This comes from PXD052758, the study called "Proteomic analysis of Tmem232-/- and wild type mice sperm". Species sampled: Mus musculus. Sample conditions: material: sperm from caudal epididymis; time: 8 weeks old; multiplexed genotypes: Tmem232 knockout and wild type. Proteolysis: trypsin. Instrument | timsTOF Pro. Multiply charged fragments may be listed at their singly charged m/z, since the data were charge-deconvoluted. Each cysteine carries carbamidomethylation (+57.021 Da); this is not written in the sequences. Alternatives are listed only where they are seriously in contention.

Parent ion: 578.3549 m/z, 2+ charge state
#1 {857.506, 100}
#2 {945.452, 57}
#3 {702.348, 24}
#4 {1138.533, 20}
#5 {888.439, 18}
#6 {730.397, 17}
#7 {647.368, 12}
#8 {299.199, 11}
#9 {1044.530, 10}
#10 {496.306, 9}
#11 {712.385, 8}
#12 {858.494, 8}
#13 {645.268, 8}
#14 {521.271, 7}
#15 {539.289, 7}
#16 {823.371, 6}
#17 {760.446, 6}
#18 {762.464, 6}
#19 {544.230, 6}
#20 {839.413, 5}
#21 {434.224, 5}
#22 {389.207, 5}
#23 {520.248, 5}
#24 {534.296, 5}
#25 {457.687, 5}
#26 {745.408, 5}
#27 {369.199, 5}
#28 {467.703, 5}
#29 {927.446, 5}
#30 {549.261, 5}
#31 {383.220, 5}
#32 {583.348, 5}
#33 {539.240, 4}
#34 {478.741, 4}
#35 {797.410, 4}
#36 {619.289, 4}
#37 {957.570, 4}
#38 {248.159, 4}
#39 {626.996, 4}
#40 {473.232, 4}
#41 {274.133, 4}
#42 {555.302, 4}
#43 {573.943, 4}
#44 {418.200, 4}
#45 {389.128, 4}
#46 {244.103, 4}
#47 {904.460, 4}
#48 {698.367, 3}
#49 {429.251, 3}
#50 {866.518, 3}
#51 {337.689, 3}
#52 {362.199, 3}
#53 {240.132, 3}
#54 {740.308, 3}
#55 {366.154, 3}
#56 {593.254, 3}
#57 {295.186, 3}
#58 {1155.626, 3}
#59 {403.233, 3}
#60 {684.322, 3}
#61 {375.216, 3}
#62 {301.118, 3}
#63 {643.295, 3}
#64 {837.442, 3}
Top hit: AKVPLTALSQK
Posterior probability: 0.90
Mods: none | Calculated mass: 1154.7023 Da | Precursor error: -6.1 ppm | Explained intensity: 28% | Residues whose order the peaks leave open: A1-V3, T6-L8, S9-K11
Ions assigned: 299.199 is b3 | 362.199 is y3 | 429.251 is y8^2 | 496.306 is b10-18^2 | 647.368 is y6 | 760.446 is y7 | 857.506 is y8